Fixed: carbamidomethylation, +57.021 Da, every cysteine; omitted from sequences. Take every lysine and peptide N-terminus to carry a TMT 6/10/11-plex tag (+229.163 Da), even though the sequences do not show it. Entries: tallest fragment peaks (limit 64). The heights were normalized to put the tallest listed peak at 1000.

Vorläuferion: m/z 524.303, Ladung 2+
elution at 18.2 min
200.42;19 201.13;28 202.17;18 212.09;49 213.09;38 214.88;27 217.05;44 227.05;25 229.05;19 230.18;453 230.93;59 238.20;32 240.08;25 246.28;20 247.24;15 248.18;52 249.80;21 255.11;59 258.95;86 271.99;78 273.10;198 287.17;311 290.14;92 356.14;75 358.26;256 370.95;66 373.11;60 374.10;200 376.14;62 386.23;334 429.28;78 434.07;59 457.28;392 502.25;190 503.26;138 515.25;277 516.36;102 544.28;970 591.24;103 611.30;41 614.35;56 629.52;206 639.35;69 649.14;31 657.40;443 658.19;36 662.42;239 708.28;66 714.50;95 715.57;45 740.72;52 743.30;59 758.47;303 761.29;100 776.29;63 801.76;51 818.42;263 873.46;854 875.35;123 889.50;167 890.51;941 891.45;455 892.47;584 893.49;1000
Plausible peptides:
#1 GVASITDR 99%
Chemical formula: C41[13C]4H79N12[15N]O15
Calculated monoisotopic mass: 1046.5923 Da
Explained intensity: 47%
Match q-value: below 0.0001
Precursor neutral mass: 1046.591 Da
Residues whose order the peaks leave open: none
Labelled peaks: 273.10 -> y2-NH3+ | 287.17 -> b1+ | 290.14 -> y2+ | 358.26 -> a2+ | 373.11 -> y3-H2O+ | 374.10 -> y3-NH3+ | 386.23 -> b2+ | 429.28 -> a3+ | 457.28 -> b3+ | 515.25 -> parent-H2O++ | 544.28 -> b4+ | 591.24 -> y5+ | 639.35 -> b5-H2O+ | 657.40 -> b5+ | 662.42 -> y6+ | 743.30 -> y7-H2O+ | 758.47 -> b6+ | 761.29 -> y7+ | 873.46 -> b7+

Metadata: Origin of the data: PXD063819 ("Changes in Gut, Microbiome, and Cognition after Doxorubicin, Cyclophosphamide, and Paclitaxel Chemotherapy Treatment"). The sample was prepared from Mus musculus. Enzyme used for proteolysis: trypsin. Data were collected on Orbitrap Eclipse. Fragments were measured at unit resolution, so match them within 0.5 m/z.